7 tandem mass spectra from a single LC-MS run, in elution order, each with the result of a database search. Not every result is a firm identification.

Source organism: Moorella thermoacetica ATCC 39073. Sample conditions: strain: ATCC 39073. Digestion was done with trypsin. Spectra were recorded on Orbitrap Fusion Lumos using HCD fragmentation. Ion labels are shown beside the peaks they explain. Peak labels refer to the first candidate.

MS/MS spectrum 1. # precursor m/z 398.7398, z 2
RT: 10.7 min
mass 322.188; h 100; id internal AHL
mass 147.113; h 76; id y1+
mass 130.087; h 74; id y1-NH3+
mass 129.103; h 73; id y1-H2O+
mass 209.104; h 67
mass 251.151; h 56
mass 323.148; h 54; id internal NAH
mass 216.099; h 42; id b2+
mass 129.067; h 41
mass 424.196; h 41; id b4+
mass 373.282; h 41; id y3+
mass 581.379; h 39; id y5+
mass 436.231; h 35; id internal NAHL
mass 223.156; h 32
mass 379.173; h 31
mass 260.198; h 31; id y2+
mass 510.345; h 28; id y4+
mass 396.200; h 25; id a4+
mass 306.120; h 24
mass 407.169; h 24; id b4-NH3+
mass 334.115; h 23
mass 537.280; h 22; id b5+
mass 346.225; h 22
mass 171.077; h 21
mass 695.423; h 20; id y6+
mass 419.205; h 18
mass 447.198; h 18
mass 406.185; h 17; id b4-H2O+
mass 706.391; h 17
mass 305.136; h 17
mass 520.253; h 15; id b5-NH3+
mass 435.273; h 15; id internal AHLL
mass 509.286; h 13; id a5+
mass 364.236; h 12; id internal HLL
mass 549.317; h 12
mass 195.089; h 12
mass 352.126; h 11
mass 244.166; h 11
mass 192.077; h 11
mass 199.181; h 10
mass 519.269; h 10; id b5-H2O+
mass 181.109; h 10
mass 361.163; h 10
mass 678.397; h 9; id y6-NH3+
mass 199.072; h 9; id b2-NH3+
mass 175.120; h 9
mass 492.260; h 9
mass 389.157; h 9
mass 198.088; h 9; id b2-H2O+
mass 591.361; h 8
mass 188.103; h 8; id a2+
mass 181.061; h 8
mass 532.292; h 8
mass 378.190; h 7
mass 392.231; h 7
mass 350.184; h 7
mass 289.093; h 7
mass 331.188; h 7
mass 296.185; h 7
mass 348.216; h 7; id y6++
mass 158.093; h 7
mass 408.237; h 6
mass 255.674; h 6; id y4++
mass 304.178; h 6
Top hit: TNAHLLK 0.99

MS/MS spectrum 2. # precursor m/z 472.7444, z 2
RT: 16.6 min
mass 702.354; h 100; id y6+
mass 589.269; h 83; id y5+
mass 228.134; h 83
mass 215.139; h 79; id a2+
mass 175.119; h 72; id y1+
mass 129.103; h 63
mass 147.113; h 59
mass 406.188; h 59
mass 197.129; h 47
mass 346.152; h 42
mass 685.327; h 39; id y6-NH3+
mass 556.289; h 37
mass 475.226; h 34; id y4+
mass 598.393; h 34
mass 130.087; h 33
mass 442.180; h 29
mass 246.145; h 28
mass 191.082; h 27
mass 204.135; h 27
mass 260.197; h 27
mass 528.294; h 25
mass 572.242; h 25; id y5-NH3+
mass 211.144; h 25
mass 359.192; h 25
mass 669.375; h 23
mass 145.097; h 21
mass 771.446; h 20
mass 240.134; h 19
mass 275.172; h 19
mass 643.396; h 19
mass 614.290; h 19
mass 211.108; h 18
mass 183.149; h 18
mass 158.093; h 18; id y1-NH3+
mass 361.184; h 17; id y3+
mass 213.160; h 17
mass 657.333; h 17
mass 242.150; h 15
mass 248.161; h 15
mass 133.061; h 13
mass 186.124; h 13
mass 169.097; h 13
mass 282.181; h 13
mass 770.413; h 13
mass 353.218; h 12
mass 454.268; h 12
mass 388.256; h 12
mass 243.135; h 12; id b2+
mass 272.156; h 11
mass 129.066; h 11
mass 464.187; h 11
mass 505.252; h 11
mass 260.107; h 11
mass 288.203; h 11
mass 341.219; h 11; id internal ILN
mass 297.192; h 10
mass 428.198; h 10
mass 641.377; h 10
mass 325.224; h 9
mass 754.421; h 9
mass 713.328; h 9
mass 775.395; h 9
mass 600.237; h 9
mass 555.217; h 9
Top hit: EILNNGER 0.99

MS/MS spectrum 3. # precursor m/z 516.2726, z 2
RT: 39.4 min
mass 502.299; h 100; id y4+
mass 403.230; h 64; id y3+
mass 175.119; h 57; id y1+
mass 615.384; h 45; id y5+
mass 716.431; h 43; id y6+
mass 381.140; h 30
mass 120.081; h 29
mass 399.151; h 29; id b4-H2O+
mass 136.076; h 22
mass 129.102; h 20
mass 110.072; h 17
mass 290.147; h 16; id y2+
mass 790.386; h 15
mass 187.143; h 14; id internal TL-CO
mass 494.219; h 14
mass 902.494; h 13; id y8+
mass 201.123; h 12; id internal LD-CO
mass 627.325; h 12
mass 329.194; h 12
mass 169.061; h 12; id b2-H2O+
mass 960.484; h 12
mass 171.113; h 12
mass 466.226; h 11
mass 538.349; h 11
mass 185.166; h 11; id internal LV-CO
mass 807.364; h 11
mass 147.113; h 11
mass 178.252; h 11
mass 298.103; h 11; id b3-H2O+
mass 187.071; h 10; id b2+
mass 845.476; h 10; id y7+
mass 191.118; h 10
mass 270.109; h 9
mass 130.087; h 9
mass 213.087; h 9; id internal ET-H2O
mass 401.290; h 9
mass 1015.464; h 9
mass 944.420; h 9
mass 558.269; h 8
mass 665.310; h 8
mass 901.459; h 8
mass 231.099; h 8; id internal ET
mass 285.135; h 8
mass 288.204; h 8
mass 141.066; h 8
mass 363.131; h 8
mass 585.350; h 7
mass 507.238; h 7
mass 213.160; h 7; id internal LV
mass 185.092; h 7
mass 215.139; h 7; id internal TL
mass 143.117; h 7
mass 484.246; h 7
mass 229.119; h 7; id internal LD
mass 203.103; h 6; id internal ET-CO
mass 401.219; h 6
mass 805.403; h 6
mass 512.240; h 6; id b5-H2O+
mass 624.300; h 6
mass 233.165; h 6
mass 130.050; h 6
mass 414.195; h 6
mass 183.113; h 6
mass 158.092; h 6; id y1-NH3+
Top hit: EGETLVLDR 0.99

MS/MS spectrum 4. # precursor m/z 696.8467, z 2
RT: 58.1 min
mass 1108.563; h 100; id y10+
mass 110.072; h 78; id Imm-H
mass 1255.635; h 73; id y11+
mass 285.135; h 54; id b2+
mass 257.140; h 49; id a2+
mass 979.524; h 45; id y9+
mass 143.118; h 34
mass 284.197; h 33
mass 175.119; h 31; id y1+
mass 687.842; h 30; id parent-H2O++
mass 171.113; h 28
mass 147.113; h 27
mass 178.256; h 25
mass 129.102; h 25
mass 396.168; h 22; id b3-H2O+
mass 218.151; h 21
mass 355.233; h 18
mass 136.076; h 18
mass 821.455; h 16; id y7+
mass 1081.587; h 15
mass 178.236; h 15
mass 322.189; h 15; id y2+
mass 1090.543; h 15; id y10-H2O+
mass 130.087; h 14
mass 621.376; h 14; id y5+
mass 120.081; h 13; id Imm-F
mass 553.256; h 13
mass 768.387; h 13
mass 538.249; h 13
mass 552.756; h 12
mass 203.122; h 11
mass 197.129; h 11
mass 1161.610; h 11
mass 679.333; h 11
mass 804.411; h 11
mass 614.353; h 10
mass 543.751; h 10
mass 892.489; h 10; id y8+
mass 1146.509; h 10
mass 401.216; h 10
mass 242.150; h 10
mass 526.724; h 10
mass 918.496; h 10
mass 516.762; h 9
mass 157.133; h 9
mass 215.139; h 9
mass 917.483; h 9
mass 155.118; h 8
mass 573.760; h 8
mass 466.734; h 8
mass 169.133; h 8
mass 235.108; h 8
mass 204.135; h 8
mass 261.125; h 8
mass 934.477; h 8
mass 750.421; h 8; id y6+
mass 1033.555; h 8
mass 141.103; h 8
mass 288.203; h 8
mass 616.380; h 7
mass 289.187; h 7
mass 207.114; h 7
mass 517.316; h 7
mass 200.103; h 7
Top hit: HFESAAEVSLFR 0.99

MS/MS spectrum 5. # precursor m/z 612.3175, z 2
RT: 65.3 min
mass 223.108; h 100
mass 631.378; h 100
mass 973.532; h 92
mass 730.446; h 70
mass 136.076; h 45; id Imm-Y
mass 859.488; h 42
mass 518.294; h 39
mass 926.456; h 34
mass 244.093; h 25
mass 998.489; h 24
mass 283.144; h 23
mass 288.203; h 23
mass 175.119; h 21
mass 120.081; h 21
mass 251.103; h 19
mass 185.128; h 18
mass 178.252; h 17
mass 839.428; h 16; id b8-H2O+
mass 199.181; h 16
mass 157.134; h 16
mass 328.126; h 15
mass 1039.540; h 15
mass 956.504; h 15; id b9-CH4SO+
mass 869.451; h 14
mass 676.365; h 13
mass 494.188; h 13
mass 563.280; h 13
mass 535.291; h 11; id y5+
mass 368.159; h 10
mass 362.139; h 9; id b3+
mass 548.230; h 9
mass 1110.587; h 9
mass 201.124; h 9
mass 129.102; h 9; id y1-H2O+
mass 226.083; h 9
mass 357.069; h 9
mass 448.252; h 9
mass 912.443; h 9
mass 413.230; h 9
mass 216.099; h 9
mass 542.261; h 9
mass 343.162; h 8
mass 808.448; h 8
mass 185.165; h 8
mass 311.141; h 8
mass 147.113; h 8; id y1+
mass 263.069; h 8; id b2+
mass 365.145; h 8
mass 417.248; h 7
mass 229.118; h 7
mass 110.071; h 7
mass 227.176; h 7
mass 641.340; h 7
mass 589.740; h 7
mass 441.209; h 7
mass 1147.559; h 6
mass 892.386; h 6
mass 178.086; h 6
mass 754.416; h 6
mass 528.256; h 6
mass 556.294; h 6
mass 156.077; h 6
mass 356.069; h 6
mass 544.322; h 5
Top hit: M(+15.99)DVLTLPAYGK 0.45

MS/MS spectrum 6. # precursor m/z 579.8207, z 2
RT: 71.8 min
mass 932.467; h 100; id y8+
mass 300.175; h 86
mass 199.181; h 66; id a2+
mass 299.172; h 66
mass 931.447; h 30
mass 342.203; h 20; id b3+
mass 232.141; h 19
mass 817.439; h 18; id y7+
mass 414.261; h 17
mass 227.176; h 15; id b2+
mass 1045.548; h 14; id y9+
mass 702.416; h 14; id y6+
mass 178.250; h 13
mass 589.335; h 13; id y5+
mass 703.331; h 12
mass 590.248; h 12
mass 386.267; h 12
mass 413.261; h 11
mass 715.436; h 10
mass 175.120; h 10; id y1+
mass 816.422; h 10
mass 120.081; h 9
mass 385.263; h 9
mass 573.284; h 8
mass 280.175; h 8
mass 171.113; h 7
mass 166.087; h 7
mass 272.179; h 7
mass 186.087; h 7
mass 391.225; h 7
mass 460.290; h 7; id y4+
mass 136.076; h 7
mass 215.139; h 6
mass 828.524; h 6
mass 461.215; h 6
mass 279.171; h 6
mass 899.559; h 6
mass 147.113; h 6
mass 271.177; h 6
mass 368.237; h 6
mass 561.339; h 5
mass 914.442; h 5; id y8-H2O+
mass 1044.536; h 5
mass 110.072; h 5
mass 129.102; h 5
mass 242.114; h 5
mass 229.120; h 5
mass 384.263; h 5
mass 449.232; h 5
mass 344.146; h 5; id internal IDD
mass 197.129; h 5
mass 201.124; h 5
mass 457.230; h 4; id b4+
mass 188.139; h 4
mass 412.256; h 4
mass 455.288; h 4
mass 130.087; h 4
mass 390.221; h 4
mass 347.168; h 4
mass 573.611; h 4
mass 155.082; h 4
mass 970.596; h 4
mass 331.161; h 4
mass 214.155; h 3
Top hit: LIDDLETLAR 0.99
Further peaks fit a co-eluting peptide: TSAAIGDLLAVK [z=2] - 147.113 -> y1+, 331.161 -> b4+, 715.436 -> y7+, 828.524 -> y8+, 899.559 -> y9+, 970.596 -> y10+

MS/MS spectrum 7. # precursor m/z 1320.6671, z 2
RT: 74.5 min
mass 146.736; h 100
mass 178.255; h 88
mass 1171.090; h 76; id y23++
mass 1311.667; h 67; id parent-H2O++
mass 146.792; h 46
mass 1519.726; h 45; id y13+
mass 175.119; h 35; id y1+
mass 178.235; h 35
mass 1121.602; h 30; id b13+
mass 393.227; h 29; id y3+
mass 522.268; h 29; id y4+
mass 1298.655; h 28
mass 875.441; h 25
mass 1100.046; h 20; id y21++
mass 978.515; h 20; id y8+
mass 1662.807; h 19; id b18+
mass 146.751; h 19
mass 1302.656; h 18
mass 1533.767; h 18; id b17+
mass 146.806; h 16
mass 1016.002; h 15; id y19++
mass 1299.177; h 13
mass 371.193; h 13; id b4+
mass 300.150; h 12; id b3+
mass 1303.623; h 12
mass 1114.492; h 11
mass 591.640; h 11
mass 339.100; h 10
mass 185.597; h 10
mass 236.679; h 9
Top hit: VAEAAPAGGAVARPGEEEITIEEFAR 0.90